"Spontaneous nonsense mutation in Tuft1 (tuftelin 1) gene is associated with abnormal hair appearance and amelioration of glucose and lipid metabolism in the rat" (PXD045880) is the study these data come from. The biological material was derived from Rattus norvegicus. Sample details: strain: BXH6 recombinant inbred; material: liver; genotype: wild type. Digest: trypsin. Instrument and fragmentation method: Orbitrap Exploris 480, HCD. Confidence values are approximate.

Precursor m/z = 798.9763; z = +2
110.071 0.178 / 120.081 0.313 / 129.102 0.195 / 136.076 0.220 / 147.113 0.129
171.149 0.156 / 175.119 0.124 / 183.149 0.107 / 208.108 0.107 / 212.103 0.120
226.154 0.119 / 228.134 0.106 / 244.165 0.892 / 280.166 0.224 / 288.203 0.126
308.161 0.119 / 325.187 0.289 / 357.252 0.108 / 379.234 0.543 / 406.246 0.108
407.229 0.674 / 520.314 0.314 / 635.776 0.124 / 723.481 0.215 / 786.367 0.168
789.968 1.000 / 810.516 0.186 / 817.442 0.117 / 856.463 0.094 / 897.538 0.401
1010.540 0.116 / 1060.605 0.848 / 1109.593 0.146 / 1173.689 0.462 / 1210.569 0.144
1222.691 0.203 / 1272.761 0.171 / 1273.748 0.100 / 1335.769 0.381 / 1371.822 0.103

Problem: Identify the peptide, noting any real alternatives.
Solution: QPVVIYSSPGVLLPK
Posterior probability: 99%

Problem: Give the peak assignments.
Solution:
mz,ion
147.11,y1 +K
244.17,y2 +P
357.25,y3 +L
723.48,y7
810.52,y8 +S
897.54,y9 +S
1060.61,y10 +Y
1173.69,y11 +I
1272.76,y12 +V
1371.82,y13 +V
325.19,b3 +QPV
129.10,y1-H2O
226.15,y2-H2O
208.11,b2-H2O
308.16,b3-NH3
406.25,b4-H2O
407.23,b4-NH3
520.31,b5-NH3
856.46,b8-H2O
1010.54,b10-H2O
1109.59,b11-H2O
1222.69,b12-H2O
1335.77,b13-H2O
789.97,precursor-H2O++
136.08,immonium Y